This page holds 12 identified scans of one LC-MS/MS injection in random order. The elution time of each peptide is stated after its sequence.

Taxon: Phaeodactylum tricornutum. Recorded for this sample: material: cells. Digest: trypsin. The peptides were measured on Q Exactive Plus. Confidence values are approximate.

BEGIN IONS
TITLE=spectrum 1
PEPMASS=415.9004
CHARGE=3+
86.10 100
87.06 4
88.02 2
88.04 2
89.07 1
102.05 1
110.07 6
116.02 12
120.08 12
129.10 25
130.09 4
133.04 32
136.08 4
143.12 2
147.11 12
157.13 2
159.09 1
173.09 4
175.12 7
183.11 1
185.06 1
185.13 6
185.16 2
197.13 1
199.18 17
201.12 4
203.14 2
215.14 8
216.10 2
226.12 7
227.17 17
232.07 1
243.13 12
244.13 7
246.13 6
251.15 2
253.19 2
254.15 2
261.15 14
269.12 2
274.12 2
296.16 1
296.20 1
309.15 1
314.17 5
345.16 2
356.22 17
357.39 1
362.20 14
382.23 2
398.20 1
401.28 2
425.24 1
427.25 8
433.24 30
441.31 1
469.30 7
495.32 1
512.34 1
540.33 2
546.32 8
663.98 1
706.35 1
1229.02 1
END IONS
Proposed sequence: ILELAC[Carbamidomethyl]IATNK
Estimated probability: 0.99
Peaks accounted for: Imm-L/I 86.10 | Imm-N 87.06 | Imm-E 102.05 | y1-18 129.10 | y1-17 130.09 | Imm-C(cam) 133.04 | y1 147.11 | int LA-28 157.13 | y3-17^2+ 173.09 | int LA 185.13 | a2 199.18 | int LE-28 215.14 | int TN 216.10 | b2 227.17 | int AC[Carbamidomethyl] 232.07 | int LE 243.13 | y2-17 244.13 | int C[Carbamidomethyl]I-28 246.13 | y2 261.15 | int C[Carbamidomethyl]I 274.12 | int ELA-18 296.16 | int ELA 314.17 | int LAC[Carbamidomethyl] 345.16 | b3 356.22 | y3 362.20 | int LELA 427.25 | y4 433.24 | a4 441.31 | b4 469.30 | a5 512.34 | b5 540.33 | y5 546.32 | y6 706.35
RT (min): 49.4

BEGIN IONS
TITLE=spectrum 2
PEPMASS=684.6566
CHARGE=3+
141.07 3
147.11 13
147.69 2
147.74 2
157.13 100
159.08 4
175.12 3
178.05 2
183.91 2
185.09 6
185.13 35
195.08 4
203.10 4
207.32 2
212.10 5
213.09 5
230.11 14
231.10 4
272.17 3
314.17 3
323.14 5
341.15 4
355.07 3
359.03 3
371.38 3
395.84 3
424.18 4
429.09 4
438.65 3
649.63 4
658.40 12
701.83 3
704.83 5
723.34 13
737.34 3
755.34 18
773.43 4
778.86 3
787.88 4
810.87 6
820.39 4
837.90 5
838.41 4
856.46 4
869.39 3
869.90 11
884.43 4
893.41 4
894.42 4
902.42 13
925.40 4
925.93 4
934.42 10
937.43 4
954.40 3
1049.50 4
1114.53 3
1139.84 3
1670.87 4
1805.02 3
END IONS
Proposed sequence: AIETQTTEEEM[Oxidation]DRQQVK
Estimated probability: 0.99
Peaks accounted for: y1 147.11 | a2 157.13 | int TT-18 185.09 | b2 185.13 | int TT 203.10 | int TQ-18 212.10 | int ET-18 213.09 | int TQ 230.11 | int ET 231.10 | b3 314.17 | y5 658.40 | y11^2+ 704.83 | y12-64^2+ 723.34 | y12^2+ 755.34 | y6 773.43 | y13-17^2+ 810.87 | y14-64^2+ 837.90 | y7-64 856.46 | y14^2+ 869.90 | y15-64^2+ 902.42 | y15^2+ 934.42 | y8 1049.50
RT (min): 16.2

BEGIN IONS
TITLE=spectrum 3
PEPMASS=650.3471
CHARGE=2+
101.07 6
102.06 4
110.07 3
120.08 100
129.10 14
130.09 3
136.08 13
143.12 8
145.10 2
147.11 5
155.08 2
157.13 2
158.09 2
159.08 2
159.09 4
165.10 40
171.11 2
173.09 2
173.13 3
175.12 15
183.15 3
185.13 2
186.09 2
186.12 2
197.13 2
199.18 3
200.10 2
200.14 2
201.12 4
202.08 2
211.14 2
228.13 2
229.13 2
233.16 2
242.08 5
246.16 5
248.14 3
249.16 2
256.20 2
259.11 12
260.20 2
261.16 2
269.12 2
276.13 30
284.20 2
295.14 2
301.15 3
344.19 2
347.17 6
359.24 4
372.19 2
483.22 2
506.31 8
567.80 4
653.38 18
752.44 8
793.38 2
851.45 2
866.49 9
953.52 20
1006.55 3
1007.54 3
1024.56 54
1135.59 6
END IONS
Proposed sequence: FQASNVFFIAR
Estimated probability: 0.99
Peaks accounted for: Imm-Q 101.07 | Imm-F 120.08 | int IA-28 157.13 | y1-17 158.09 | int AS 159.08 | y1 175.12 | int IA 185.13 | int QA 200.10 | int SN 202.08 | y2-17 229.13 | int FI-28 233.16 | y2 246.16 | a2 248.14 | b2-17 259.11 | int FI 261.16 | b2 276.13 | int FF 295.14 | int SNV 301.15 | b3 347.17 | y3 359.24 | int ASNV 372.19 | y4 506.31 | y10-18^2+ 567.80 | y5 653.38 | y6 752.44 | y7 866.49 | y8 953.52 | y9-18 1006.55 | y9-18 isotope 1007.54 | y9 1024.56 | y10-17 1135.59
RT (min): 58.9

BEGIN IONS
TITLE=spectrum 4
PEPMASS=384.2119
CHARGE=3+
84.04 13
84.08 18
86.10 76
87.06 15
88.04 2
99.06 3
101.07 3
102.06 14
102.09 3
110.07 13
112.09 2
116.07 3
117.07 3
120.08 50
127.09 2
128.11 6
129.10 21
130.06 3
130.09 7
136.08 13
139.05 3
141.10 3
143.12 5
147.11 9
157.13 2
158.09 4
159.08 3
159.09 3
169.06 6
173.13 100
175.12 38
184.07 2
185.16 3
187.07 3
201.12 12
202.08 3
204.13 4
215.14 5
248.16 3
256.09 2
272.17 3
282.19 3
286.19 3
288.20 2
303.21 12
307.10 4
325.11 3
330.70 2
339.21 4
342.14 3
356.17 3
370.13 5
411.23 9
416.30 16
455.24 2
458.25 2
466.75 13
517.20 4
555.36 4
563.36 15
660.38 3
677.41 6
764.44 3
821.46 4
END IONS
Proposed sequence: SLEGSNFLKR
Estimated probability: 0.99
Peaks accounted for: Imm-E-18 84.04 | Imm-K-17 84.08 | Imm-L/I 86.10 | Imm-N 87.06 | Imm-E 102.06 | Imm-R-17 112.09 | Imm-F 120.08 | y1-17 158.09 | int EG-28 159.08 | int EG-18 169.06 | a2 173.13 | y1 175.12 | int SN-18 184.07 | int EG 187.07 | b2 201.12 | int SN 202.08 | y4^2+ 282.19 | y2-17 286.19 | y2 303.21 | y5-17^2+ 330.70 | y5^2+ 339.21 | y7^2+ 411.23 | y3 416.30 | y8-18^2+ 466.75 | y4 563.36 | y5-17 660.38 | y5 677.41 | y6 764.44 | y7 821.46
RT (min): 27.4

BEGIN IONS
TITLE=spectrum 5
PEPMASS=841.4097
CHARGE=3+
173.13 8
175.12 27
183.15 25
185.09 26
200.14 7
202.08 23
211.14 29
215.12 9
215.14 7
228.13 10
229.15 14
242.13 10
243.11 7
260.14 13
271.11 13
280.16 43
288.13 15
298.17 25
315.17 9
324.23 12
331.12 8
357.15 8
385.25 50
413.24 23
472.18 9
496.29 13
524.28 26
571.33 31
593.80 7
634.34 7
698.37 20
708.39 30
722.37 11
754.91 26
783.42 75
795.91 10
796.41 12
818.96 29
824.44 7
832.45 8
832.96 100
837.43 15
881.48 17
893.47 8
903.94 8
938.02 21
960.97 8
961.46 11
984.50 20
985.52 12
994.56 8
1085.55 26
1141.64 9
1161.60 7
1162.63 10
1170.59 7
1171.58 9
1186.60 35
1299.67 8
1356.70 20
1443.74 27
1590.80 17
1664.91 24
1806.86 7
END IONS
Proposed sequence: WTSNLNSEFSGLTTFEHWPIR
Estimated probability: 0.99
Peaks accounted for: y1 175.12 | a2 260.14 | b2 288.13 | int SNL 315.17 | int NSE 331.12 | b3-18 357.15 | y3 385.25 | b4-17 472.18 | y4 571.33 | y9^2+ 593.80 | y5 708.39 | y12^2+ 722.37 | y13^2+ 795.91 | y13^2+ isotope 796.41 | y6 837.43 | y15^2+ 903.94 | y16^2+ 960.97 | y16^2+ isotope 961.46 | y7 984.50 | y8 1085.55 | y9 1186.60 | y10 1299.67 | y11 1356.70 | y12 1443.74 | y13 1590.80 | y15 1806.86
RT (min): 71.7

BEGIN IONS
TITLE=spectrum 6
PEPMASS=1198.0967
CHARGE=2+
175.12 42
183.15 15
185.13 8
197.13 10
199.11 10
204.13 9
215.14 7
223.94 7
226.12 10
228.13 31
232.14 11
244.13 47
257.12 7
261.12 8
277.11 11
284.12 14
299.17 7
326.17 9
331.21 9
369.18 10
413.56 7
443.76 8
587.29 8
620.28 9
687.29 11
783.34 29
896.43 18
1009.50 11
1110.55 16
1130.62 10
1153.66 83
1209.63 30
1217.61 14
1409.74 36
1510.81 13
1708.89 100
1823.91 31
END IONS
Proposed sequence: LNADGTDPTTSLVTLLYC[Carbamidomethyl]EVGR
Estimated probability: 0.99
Peaks accounted for: y1 175.12 | int PT 199.11 | b2 228.13 | y2 232.14 | b3 299.17 | y3 331.21 | y5 620.28 | b7 687.29 | y6 783.34 | y7 896.43 | y8 1009.50 | y9 1110.55 | y10 1209.63 | y12 1409.74 | y13 1510.81 | y15 1708.89 | y16 1823.91
RT (min): 87.0

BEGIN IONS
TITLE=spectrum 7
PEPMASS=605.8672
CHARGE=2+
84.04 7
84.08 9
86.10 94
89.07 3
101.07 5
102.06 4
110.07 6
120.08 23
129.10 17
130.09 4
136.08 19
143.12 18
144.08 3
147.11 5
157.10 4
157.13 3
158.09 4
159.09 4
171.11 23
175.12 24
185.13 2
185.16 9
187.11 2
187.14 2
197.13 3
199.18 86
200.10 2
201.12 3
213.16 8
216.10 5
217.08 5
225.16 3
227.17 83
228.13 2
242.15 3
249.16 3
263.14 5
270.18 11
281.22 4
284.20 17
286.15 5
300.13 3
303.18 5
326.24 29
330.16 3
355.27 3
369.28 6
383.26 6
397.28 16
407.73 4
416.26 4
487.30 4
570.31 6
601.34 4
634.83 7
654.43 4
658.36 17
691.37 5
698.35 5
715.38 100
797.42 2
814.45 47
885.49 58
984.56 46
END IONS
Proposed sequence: LIVAVGGNALQR
Estimated probability: 0.99
Peaks accounted for: Imm-Q-17 84.04 | Imm-L/I 86.10 | Imm-Q 101.07 | int VG-28 129.10 | int VA-28 143.12 | int VG 157.10 | int AL-28 157.13 | y1-17 158.09 | int VA 171.11 | y1 175.12 | int AL 185.13 | int IV-28 185.16 | a2 199.18 | int IV 213.16 | b2 227.17 | int AVG 228.13 | int LQ 242.15 | int VAV 270.18 | int IVA 284.20 | y2-17 286.15 | int GGNA 300.13 | y2 303.18 | b3 326.24 | a4 369.28 | int IVAV 383.26 | b4 397.28 | y8^2+ 407.73 | y3 416.26 | y4 487.30 | y5 601.34 | y6 658.36 | y7-17 698.35 | y7 715.38 | y8-17 797.42 | y8 814.45 | y9 885.49 | y10 984.56
RT (min): 42.0

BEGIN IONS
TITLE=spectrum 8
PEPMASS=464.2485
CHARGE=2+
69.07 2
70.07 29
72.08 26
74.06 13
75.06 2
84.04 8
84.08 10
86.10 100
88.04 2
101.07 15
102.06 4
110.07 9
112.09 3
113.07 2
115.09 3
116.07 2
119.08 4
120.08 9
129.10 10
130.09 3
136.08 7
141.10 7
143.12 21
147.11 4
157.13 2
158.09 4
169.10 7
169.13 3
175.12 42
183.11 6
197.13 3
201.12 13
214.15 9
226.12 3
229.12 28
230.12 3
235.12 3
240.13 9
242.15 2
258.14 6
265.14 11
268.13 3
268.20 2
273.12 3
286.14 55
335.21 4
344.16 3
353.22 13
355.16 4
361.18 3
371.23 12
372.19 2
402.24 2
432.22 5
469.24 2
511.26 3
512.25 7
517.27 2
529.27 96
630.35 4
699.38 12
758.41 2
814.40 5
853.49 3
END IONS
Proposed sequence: LDGIPAADR
Estimated probability: 0.99
Peaks accounted for: Imm-P 70.07 | Imm-L/I 86.10 | Imm-D 88.04 | Imm-R-17 112.09 | int PA-28 141.10 | y1-17 158.09 | int PA 169.10 | y1 175.12 | a2 201.12 | b2 229.12 | int PAA 240.13 | a3 258.14 | y5^2+ 265.14 | b3-18 268.13 | y2-17 273.12 | b3 286.14 | y3-17 344.16 | int IPAA 353.22 | int PAAD 355.16 | y3 361.18 | y4 432.22 | y5-18 511.26 | y5-17 512.25 | y5 529.27 | y7 699.38 | y8 814.40
RT (min): 27.6

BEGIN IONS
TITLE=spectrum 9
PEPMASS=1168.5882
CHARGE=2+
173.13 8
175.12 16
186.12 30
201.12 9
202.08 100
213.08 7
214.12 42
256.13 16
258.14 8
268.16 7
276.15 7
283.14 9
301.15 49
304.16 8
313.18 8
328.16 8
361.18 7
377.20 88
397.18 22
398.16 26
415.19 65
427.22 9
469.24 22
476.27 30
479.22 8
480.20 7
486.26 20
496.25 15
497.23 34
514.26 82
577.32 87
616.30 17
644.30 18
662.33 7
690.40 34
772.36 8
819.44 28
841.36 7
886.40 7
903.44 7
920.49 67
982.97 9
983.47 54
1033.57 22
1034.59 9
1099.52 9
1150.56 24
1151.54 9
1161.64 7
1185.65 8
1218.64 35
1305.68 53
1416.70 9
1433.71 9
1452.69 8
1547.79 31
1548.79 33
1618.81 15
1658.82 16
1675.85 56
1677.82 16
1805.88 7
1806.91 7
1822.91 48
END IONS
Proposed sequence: SNVNVFGANQSGQITEITVTEK
Estimated probability: 0.99
Peaks accounted for: int TV-28 173.13 | int NV-28 186.12 | int TV 201.12 | b2 202.08 | int NV 214.12 | y2-18 258.14 | y2 276.15 | b3-18 283.14 | b3 301.15 | int VFG 304.16 | int VNV 313.18 | int NVN 328.16 | int NVF 361.18 | y3 377.20 | b4-18 397.18 | b4-17 398.16 | b4 415.19 | int NVNV 427.22 | y4 476.27 | a5 486.26 | b5-18 496.25 | b5-17 497.23 | b5 514.26 | y5 577.32 | b6-17 644.30 | y6 690.40 | b8-17 772.36 | y7 819.44 | b9-17 886.40 | b9 903.44 | y8 920.49 | y9 1033.57 | y10 1161.64 | y11 1218.64 | y12 1305.68 | b14 1416.70 | y14 1547.79 | y14 isotope 1548.79 | y15 1618.81 | y16-17 1658.82 | y16 1675.85 | y17-17 1805.88 | y17 1822.91
RT (min): 53.4

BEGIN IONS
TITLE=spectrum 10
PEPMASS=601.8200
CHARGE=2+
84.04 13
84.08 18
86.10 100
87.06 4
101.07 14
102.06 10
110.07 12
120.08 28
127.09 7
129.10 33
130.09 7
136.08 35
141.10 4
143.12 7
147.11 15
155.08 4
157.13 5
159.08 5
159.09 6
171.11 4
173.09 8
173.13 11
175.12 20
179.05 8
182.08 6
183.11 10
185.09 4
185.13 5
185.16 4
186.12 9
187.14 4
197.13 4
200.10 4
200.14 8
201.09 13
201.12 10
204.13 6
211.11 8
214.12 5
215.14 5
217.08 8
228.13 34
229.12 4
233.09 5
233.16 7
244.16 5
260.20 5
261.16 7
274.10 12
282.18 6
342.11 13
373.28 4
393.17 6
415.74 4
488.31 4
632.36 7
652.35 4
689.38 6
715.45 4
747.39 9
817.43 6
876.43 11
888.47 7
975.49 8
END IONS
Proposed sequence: LNVEDGSDLLK
Estimated probability: 0.99
Peaks accounted for: Imm-E-18 84.04 | Imm-K-17 84.08 | Imm-L/I 86.10 | Imm-N 87.06 | Imm-E 102.06 | y1-18 129.10 | y1-17 130.09 | y1 147.11 | a2 200.14 | b2-17 211.11 | b2 228.13 | y2 260.20 | y3 373.28 | y6 632.36 | y7 747.39 | y8 876.43 | y9 975.49
RT (min): 45.4

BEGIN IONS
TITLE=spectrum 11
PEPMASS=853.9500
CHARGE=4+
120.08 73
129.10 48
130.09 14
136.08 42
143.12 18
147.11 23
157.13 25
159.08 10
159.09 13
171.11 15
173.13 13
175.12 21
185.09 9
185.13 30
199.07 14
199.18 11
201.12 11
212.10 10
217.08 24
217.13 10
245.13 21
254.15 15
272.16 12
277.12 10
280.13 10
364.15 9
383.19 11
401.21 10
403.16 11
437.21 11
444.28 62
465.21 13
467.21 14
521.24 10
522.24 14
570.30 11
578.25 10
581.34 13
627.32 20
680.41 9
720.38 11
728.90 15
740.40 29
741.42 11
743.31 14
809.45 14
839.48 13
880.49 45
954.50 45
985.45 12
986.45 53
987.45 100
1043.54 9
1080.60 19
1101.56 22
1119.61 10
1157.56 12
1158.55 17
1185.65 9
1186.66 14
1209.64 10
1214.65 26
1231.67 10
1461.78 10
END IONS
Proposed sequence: RDNIAGLVDFLKNPTTYDGLESIAEVHPSIK
Estimated probability: 0.99
Peaks accounted for: Imm-F 120.08 | y1-18 129.10 | y1-17 130.09 | Imm-Y 136.08 | int GL-28 143.12 | y1 147.11 | int IA-28 157.13 | int GL 171.11 | int SI-28 173.13 | int PS 185.09 | int IA 185.13 | int ES-18 199.07 | int SI 201.12 | int NP 212.10 | int ES 217.08 | int SIA-18 254.15 | int SIA 272.16 | int AEVH 437.21 | y4 444.28 | b5 570.30 | int PTTYD 578.25 | y5 581.34 | b6 627.32 | y6 680.41 | b13-17^2+ 720.38 | b13^2+ 728.90 | b7 740.40 | y7 809.45 | b8 839.48 | y8 880.49 | b9 954.50 | y10 1080.60 | b10 1101.56 | y11 1209.64 | b11 1214.65
RT (min): 72.1

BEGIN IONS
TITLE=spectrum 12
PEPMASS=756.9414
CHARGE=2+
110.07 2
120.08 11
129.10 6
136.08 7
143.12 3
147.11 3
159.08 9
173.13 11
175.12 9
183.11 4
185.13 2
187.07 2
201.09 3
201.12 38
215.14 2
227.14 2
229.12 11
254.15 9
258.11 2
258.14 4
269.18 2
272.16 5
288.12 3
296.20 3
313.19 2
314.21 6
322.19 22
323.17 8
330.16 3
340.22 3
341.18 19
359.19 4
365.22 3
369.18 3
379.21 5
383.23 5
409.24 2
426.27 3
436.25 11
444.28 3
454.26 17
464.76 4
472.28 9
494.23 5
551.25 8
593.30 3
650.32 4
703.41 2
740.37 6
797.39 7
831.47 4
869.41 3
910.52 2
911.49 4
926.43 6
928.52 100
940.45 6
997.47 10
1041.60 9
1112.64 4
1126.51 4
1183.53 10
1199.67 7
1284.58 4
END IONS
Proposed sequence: SLLSAIPGATINLSR
Estimated probability: 0.99
Peaks accounted for: int SA 159.08 | a2 173.13 | y1 175.12 | b2-18 183.11 | int AI 185.13 | b2 201.12 | int TI 215.14 | int LSA-18 254.15 | int LSA 272.16 | b3-18 296.20 | b3 314.21 | b4-18 383.23 | a5 444.28 | b5-18 454.26 | y9^2+ 464.76 | b5 472.28 | y8 831.47 | y9-17 911.49 | y9 928.52 | y10 1041.60 | y11 1112.64 | y12 1199.67
RT (min): 64.4